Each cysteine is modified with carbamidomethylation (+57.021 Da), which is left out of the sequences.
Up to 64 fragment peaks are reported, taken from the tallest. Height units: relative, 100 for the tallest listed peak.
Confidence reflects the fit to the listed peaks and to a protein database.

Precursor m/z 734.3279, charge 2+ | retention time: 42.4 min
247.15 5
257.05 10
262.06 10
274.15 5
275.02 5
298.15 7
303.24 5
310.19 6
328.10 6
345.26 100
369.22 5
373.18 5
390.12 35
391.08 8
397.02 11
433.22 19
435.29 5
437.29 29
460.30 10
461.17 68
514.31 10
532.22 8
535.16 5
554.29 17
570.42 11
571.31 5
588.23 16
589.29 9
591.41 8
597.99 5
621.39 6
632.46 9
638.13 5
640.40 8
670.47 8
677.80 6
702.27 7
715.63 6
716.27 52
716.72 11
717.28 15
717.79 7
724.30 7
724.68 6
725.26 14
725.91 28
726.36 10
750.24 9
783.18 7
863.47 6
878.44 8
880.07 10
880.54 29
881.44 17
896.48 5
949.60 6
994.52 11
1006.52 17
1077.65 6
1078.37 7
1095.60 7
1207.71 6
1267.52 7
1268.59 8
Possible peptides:
* LSGDTNPTQYEDK - secure
Mods: none
Elemental formula: C61H94N16O26
Error: -7.7 ppm
Share of listed intensity explained: 31%
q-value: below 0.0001
Observed mass: 1466.641 Da
Residues the ladder does not order: G3-D4, P7-Q9, Y10-E11, D12-K13
Matched peaks:
m/z 262.06: y2
m/z 554.29: y4
m/z 880.54: y7
m/z 994.52: y8
m/z 1095.60: y9
m/z 1267.52: y11
m/z 677.80: y12^2
m/z 588.23: b6
m/z 863.47: y7-NH3
m/z 570.42: b6-H2O
m/z 896.48: b9-H2O
m/z 345.26: a4
m/z 725.26: p-H2O^2
m/z 881.44: y7+i

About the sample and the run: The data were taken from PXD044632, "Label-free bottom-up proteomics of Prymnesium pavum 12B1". The sample was obtained from Prymnesium parvum. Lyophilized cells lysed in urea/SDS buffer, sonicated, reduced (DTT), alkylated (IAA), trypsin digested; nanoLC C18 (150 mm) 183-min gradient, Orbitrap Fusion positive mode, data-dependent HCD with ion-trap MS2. Experimental condition: strain: 12B1; material: lyophilized cell pellet; extract: tryptic peptides (urea/SDS lysate). Proteins were digested with trypsin. Instrument used: Orbitrap Fusion. Fragmentation used: CID. Fragments were measured at unit resolution, so match them within 0.5 m/z.